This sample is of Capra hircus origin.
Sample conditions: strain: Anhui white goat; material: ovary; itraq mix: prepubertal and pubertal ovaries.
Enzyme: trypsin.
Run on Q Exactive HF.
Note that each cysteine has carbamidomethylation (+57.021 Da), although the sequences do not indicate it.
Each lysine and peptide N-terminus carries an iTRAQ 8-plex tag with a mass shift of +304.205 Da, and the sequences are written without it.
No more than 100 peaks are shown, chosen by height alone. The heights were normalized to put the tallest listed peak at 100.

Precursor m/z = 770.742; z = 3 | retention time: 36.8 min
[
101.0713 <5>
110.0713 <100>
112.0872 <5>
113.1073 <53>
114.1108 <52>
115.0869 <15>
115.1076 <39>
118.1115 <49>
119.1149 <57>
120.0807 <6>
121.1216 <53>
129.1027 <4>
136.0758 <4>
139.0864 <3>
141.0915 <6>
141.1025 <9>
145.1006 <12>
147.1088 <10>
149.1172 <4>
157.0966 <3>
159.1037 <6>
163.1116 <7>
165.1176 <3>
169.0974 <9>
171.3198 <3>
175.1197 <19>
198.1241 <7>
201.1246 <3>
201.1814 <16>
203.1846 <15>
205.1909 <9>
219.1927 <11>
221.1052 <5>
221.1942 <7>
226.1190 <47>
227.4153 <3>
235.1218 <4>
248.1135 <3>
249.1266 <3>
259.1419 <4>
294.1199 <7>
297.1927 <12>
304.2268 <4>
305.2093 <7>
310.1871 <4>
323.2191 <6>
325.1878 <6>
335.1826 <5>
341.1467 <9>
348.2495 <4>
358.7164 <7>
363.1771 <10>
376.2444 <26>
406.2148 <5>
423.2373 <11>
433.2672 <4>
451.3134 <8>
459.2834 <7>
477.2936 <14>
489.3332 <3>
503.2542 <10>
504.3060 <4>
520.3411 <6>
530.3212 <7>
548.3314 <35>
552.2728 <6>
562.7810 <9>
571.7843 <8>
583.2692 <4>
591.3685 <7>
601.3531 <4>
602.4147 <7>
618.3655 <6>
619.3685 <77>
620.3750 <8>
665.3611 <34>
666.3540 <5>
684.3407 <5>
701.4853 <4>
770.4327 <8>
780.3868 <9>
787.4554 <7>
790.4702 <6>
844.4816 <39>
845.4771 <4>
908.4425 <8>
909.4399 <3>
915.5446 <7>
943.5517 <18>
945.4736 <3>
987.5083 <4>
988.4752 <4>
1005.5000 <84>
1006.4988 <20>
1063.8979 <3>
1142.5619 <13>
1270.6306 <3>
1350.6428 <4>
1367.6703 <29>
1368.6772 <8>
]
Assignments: 101.0713 -> immonium Q | 110.0713 -> immonium H | 112.0872 -> immonium R-NH3 | 113.1073 -> reporter | 114.1108 -> reporter | 115.1076 -> reporter | 118.1115 -> reporter | 119.1149 -> reporter | 121.1216 -> reporter | 129.1027 -> internal-GV-CO | 141.1025 -> internal-AP-CO | 157.0966 -> internal-GV | 169.0974 -> internal-AP | 175.1197 -> y(1) | 198.1241 -> internal-PQ-CO | 226.1190 -> internal-PQ | 259.1419 -> y(2)-NH3 | 325.1878 -> internal-VPQ | 341.1467 -> internal-PQD | 348.2495 -> a(1) | 363.1771 -> internal-PQH | 376.2444 -> b(1) | 406.2148 -> y(3)-NH3 | 423.2373 -> y(3) | 459.2834 -> b(2)-H2O | 477.2936 -> b(2) | 503.2542 -> y(8)^2 | 520.3411 -> a(3) | 530.3212 -> b(3)-H2O | 548.3314 -> b(3) | 552.2728 -> y(4) | 562.7810 -> y(9)-H2O^2 | 571.7843 -> y(9)^2 | 583.2692 -> internal-PQDLE | 601.3531 -> b(4)-H2O | 619.3685 -> b(4) | 620.3750 -> b(4)+i | 665.3611 -> y(5) | 684.3407 -> y(11)^2 | 780.3868 -> y(6) | 787.4554 -> b(6) | 844.4816 -> b(7) | 908.4425 -> y(7) | 909.4399 -> y(7)+i | 943.5517 -> b(8) | 987.5083 -> y(8)-H2O | 988.4752 -> y(8)-NH3 | 1005.5000 -> y(8) | 1006.4988 -> y(8)+i | 1142.5619 -> y(9) | 1270.6306 -> y(10) | 1350.6428 -> y(11)-NH3 | 1367.6703 -> y(11) | 1368.6772 -> y(11)+i
First choice: ATAAPAGVPQHPQDLEFTR (confidence 0.99)
Modified residues: only the fixed ones
Elemental formula: C95[13C]7H160N29[15N]O31
Explained intensity: 79%
Bond coverage: 16 of 18
Stretches of unproven order: P5-A6, F17-T18